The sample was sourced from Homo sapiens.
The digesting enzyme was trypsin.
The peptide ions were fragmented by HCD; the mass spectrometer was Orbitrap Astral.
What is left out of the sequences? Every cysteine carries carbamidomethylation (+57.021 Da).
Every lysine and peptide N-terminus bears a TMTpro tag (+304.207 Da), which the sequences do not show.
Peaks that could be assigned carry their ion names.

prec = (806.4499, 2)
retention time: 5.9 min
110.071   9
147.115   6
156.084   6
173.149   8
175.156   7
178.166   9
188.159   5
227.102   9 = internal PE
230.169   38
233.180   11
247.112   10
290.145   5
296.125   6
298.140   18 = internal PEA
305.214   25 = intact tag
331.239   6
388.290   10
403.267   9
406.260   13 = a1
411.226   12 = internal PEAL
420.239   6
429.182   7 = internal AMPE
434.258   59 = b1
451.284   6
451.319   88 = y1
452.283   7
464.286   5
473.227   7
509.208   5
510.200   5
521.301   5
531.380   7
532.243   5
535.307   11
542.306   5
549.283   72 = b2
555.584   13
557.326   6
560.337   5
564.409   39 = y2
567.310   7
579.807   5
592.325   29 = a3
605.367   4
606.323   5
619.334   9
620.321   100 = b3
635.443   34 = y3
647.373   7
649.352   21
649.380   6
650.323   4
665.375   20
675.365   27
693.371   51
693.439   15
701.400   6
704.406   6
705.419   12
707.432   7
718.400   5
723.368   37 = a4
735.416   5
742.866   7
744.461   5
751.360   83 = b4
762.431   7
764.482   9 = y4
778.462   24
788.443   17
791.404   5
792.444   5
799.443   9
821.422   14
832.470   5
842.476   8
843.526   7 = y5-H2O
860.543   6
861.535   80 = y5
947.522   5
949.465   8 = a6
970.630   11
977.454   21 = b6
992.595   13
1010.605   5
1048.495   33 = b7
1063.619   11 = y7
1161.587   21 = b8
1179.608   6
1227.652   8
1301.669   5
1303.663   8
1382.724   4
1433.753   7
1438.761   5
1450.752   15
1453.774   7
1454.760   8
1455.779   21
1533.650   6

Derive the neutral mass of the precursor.
Multiplying (m/z − 1.00728) by 2 gives a neutral mass of 1610.885 Da.

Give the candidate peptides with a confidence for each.
EDAMPEALK (99%)

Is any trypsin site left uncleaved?
No missed sites.

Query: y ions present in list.
y1, y2, y3, y4, y5 and y7.

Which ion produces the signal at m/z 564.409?
m/z 564.409 is identified as y2, representing the last 2 residues (LK), charge 1+.

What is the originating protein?
FERM, ARHGEF and pleckstrin domain-containing protein 1 (FARP1, Q9Y4F1), residues 573 to 581.